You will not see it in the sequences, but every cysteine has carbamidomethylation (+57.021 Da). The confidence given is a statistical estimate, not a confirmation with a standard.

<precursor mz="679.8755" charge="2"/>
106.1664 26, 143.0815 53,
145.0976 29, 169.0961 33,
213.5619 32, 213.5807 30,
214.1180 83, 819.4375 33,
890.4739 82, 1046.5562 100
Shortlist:
#1 AAAVGVAFEGTPLR - 0.90
Theoretical neutral mass: 1357.7354 Da; Precursor mass error: +0.8 ppm; Share of listed intensity explained: 70%; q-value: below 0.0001; Order not shown by the fragments: G5-V6, F8-R14
Annotation: 143.0815: b_2; 214.1180: b_3; 819.4375: y_7; 890.4739: y_8; 1046.5562: y_10

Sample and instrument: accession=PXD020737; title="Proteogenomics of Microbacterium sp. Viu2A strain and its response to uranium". Species: Microbacterium sp. Sample conditions: strain: Viu2A. Proteins were digested with trypsin. Acquired on Q Exactive HF.